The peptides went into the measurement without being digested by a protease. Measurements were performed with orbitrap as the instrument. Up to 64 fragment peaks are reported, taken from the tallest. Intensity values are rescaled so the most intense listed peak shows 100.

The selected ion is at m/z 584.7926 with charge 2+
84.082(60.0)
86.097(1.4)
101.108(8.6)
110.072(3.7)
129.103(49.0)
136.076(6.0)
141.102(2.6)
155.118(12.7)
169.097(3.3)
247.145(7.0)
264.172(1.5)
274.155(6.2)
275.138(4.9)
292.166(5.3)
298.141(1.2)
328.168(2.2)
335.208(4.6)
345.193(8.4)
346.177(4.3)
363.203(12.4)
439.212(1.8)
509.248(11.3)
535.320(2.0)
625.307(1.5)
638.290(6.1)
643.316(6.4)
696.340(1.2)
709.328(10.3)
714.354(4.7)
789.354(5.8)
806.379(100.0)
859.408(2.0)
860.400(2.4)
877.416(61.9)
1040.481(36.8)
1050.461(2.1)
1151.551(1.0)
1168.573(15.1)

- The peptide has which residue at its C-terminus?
  Tyrosine, written Y.

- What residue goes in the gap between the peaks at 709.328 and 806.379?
  Observed difference: 97.051. Matching residue: proline (P). Residue mass: 97.053.

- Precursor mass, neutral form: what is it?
  1167.571 Da, where the mass equals 2 times (m/z − 1.00728).

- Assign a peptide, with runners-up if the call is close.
  KYAPAEGNRY
Reliability: near certain

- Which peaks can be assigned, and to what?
  m/z 84.082: immonium K-NH3
m/z 101.108: a(1)
m/z 136.076: immonium Y
m/z 141.102: int. AP-CO
m/z 169.097: int. AP
m/z 264.172: a(2)
m/z 274.155: b(2)-H2O
m/z 275.138: b(2)-NH3
m/z 292.166: b(2)
m/z 298.141: int. PAE
m/z 335.208: a(3)
m/z 345.193: b(3)-H2O
m/z 346.177: b(3)-NH3
m/z 363.203: b(3)
m/z 439.212: y(8) 2+
m/z 509.248: y(4)
m/z 625.307: int. PAEGNR
m/z 638.290: y(5)
m/z 709.328: y(6)
m/z 789.354: y(7)-NH3
m/z 806.379: y(7)
m/z 859.408: y(8)-H2O
m/z 877.416: y(8)
m/z 1040.481: y(9)
m/z 1168.573: precursor

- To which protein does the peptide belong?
  E3 ubiquitin-protein ligase UHRF1 (UHRF1, Q96T88), residues 546 to 555.

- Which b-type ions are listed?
  b2 and b3.

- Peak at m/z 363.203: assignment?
  m/z 363.203 is due to b(3), that is, the first 3 residues (KYA), charge 1+.